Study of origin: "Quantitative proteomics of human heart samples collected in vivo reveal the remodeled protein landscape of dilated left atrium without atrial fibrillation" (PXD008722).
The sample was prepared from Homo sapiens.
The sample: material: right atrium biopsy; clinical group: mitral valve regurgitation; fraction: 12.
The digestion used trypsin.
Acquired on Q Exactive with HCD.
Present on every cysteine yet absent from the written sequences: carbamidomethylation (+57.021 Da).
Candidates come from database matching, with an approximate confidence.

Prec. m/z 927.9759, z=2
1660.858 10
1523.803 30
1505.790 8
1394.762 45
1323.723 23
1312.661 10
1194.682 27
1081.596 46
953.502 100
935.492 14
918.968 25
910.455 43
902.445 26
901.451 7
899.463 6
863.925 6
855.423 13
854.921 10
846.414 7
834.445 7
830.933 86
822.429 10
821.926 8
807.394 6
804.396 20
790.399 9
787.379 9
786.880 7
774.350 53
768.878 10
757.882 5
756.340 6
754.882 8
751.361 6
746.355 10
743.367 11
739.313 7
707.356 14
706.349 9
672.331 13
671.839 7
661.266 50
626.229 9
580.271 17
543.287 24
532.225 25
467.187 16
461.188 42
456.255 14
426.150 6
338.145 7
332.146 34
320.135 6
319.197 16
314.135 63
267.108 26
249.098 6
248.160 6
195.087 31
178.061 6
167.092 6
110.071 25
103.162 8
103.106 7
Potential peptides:
#1 GHHEAEIKPLAQ(+0.98)SHATK | about even
#2 GHHEAELKPLAQ(+0.98)SHATK | about even
Assigned peaks (best match): 248.160 (y2) | 319.197 (y3) | 456.255 (y4) | 543.287 (y5) | 672.331 (y6) | 743.367 (y7) | 953.502 (y9) | 1081.596 (y10) | 1194.682 (y11) | 1323.723 (y12) | 1394.762 (y13) | 1523.803 (y14) | 1660.858 (y15) | 830.933 (y15^2) | 899.463 (y16^2) | 195.087 (b2) | 332.146 (b3) | 461.188 (b4) | 532.225 (b5) | 661.266 (b6) | 774.350 (b7) | 902.445 (b8) | 1312.661 (b12) | 768.878 (b14^2) | 804.396 (b15^2) | 854.921 (b16^2) | 935.492 (y9-H2O) | 1505.790 (y14-H2O) | 821.926 (y15-H2O^2) | 314.135 (b3-H2O) | 756.340 (b7-H2O) | 846.414 (b16-NH3^2) | 167.092 (a2) | 746.355 (a7) | 918.968 (parent-H2O^2) | 249.098 (internal HE-H2O) | 267.108 (internal HE) | 320.135 (internal HEA-H2O) | 338.145 (internal HEA) | 467.187 (internal HEAE) | 110.071 (Imm-H) | 822.429 (y15-H2O^2 iso1) | 855.423 (b16^2 iso1)